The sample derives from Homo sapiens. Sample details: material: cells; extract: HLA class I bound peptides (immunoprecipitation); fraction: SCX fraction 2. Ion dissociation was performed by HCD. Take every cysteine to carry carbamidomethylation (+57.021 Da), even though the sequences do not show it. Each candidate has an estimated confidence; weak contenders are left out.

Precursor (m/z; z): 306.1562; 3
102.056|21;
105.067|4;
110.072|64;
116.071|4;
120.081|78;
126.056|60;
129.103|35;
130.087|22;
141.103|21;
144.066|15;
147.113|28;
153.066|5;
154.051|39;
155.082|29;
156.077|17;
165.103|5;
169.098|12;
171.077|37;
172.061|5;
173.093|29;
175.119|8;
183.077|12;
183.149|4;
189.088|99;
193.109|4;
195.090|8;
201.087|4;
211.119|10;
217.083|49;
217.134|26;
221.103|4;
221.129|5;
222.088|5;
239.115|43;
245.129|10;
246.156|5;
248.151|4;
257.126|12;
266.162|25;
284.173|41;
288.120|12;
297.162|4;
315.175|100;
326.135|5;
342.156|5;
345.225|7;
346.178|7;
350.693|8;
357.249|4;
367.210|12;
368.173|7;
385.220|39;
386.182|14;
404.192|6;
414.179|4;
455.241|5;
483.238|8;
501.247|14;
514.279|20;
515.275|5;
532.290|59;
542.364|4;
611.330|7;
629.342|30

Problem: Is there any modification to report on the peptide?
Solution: No modifications to list.

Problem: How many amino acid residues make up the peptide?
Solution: The peptide is 8 residues long.

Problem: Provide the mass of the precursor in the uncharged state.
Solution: 915.447 Da, which is the difference m/z − 1.00728 multiplied by 3.

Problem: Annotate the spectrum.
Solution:
- 147.113: y1
- 284.173: y2
- 385.220: y3
- 532.290: y4
- 629.342: y5
- 315.175: y5++
- 350.693: y6++
- 217.083: b2
- 288.120: b3
- 129.103: y1-H2O
- 130.087: y1-NH3
- 266.162: y2-H2O
- 367.210: y3-H2O
- 514.279: y4-H2O
- 611.330: y5-H2O
- 189.088: a2
- 141.103: int AP-CO
- 169.098: int AP
- 173.093: int EA-CO
- 183.077: int EA-H2O
- 201.087: int EA
- 211.119: int TH-CO
- 217.134: int PF-CO
- 221.103: int TH-H2O
- 239.115: int TH
- 245.129: int PF
- 346.178: int PFT
- 368.173: int FTH-H2O
- 386.182: int FTH
- 483.238: int PFTH
- 102.056: Imm-E
- 110.072: Imm-H
- 120.081: Imm-F

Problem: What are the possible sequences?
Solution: SEAPFTHK [very strong, 99%]

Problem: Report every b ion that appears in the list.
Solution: b2 and b3.

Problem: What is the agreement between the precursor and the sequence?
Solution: Error in ppm: +1.9 (calculated m/z 306.1556).

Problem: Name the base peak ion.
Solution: Assignment for m/z 315.175: y5++, i.e. the last 5 residues (PFTHK), charge 2+.

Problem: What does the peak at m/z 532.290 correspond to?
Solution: The peak at m/z 532.290 is assigned to y4, which represents the last 4 residues (FTHK), charge 1+.